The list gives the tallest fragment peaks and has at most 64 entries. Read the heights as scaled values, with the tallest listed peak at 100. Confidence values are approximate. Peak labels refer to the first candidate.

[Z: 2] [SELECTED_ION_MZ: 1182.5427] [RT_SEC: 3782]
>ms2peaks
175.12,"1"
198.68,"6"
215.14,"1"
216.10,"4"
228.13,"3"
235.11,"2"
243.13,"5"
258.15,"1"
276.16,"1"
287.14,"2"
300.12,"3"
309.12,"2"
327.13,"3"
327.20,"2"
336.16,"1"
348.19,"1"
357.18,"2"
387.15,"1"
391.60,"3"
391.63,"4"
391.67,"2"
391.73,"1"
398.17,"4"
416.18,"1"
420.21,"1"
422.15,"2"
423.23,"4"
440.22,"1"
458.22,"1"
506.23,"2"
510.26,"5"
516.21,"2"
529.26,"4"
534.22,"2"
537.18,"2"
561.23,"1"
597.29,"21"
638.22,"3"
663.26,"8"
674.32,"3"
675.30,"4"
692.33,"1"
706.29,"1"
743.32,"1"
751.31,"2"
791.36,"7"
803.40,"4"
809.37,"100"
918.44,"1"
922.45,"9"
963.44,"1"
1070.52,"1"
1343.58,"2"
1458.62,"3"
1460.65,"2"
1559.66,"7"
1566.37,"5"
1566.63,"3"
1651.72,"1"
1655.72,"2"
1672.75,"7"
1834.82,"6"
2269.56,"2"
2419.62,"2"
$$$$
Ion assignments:
276.16 → y2 +EK
423.23 → y3 +F
510.26 → y4 +S
597.29 → y5 +S
809.37 → y7 +PD
922.45 → y8 +I
1343.58 → y11 +C(cam)NF
1458.62 → y12 +D
1559.66 → y13 +T
1672.75 → y14 +L
243.13 → b2 +IE
357.18 → b3 +N
458.22 → b4 +T
529.26 → b5 +A
692.33 → b6 +Y
258.15 → y2-H2O
791.36 → y7-H2O
1655.72 → y14-NH3
440.22 → b4-H2O
674.32 → b6-H2O
675.30 → b6-NH3
215.14 → a2
216.10 → internal NT
235.11 → internal AY
287.14 → internal NTA
300.12 → internal PDS
336.16 → internal TAY
348.19 → internal AYL
387.15 → internal PDSS
416.18 → internal ENTA
422.15 → internal C(cam)NF
534.22 → internal PDSSF
537.18 → internal DC(cam)NF
663.26 → internal PDSSFE
Proposed peptide: IENTAYLTDC(cam)NFIPDSSFEK
Estimated probability: 99%
Modifications: carbamidomethylation on C10
Precursor error: +3.4 ppm
Explained intensity: 75%
Bonds covered: 14 of 19
Source protein: MBL fold metallo-hydrolase (FUT82_07205, A0AAE6IT62)
Observed mass: 2363.071 Da
Order not fixed by the main ion series: I1-E2, C10-F12, P14-D15, E19-K20

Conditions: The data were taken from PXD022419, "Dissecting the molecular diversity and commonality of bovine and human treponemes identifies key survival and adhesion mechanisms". The enzyme used for digestion was trypsin. Data were collected on Q Exactive.